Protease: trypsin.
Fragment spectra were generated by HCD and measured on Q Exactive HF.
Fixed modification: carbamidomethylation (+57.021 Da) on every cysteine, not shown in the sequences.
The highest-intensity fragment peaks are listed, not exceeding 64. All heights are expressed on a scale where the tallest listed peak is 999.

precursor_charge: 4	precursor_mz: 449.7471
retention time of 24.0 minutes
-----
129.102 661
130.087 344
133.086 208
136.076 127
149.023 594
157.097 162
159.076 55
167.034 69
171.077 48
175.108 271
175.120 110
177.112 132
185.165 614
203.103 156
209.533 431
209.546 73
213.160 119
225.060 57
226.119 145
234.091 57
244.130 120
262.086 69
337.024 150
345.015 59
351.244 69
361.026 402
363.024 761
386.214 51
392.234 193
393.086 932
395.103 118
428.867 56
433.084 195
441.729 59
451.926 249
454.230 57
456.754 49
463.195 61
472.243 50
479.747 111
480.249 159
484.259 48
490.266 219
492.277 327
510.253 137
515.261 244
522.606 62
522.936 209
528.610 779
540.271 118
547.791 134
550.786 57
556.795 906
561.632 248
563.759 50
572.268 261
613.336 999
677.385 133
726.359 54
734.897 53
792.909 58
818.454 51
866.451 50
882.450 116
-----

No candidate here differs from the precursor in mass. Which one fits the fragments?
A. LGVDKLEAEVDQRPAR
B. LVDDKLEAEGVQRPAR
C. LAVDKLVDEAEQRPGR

Option: B; peptide: LVDDKLEAEGVQRPAR.

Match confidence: high
Peak identities: 175.120 [y1], 185.165 [a2], 213.160 [b2], 392.234 [y7++], 451.926 [y12+++], 456.754 [y8++], 472.243 [DDKL internal], 490.266 [y13+++], 492.277 [y9++], 528.610 [y14+++], 547.791 [y10-H2O++], 556.795 [y10++], 561.632 [y15+++], 613.336 [y11++], 677.385 [y12++], 734.897 [y13++]